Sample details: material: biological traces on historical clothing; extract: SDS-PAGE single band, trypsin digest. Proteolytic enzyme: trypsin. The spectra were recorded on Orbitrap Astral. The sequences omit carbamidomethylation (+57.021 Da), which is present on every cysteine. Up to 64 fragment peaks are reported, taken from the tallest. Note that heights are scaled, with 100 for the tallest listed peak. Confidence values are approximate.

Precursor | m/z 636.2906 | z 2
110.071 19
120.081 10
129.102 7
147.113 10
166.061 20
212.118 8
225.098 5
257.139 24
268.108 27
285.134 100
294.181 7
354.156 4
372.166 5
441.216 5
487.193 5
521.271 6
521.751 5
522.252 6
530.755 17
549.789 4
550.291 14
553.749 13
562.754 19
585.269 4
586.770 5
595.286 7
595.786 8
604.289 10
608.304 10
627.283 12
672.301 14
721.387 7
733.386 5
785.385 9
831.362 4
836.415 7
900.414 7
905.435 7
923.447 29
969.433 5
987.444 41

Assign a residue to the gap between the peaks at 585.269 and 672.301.
Observed 87.032, residue mass 87.032, matched to serine (S).

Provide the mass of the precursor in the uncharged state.
In daltons, 1270.567, from (m/z − 1.00728) × 2.

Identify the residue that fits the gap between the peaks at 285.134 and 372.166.
They sit 87.032 apart, and that matches serine (S) (residue mass 87.032).

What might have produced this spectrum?
FHSDISGSM[+15.9949]FK
P(correct): 99%
Runners-up: none found

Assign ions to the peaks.
b2 285.134
y9 987.444
y9-CH4SO 923.447
a2 257.139
imm H 110.071
y10++ 562.754
y10-CH4SO++ 530.755
y6 672.301
y10-H2O++ 553.749
precursor-H2O++ 627.283
imm F 120.081
y1 147.113
y6-CH4SO 608.304
precursor-CH4SO++ 604.289
y7 785.385
y8 900.414
y8-CH4SO 836.415
y1-H2O 129.102
y2 294.181
y7-CH4SO 721.387
y5-CH4SO 521.271
y9-H2O 969.433
internal-HS 225.098
b4 487.193
b3 372.166
y3 441.216
y5 585.269
b3-H2O 354.156
b8 831.362

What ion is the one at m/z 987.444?
mz=987.444; ion=y9; description=the last 9 residues (SDISGSMFK), charge 1+

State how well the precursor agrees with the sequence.
theoretical_mz=636.2899; error=+1.1 ppm.